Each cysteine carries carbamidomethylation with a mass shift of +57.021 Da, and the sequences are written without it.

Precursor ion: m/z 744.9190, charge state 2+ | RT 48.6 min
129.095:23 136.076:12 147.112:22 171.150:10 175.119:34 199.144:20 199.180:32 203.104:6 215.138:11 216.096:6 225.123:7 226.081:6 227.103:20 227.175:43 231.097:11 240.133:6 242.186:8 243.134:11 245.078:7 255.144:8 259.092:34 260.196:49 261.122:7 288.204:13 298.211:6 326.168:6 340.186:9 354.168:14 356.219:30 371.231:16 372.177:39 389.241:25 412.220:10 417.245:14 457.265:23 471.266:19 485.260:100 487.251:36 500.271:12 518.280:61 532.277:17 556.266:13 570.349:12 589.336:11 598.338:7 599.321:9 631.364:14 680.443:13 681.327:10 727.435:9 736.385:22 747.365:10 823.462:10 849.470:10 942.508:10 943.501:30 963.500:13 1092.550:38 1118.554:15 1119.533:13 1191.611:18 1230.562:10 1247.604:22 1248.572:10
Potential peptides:
1. VVVVENLHQPAQR, 0.99
Chemical formula: C65H109N21O19; Calculated monoisotopic mass: 1487.8209 Da; Precursor error: +1.7 ppm; Share of listed intensity explained: 17%; Cleavages seen: 9 of 12; Source protein: Peptidase M14 domain-containing protein (g.25045, A0A1B6FQI7); Protein positions: 435-447; Order taken from the database: P10-Q12
Peak annotations: 175.12 = y1, 471.27 = y4, 599.32 = y5, 736.39 = y6, 849.47 = y7, 963.50 = y8, 1092.55 = y9, 1191.61 = y10, 199.14 = b2, 298.21 = b3, 171.15 = a2

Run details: The sample: organism: Cuerna striata; material: spermatostyles (pooled from several males); extract: SDS-PAGE gel slice, in-gel tryptic digest; fraction: gel slice 2. The proteins underwent trypsin digestion. Recorded on Orbitrap Fusion Lumos.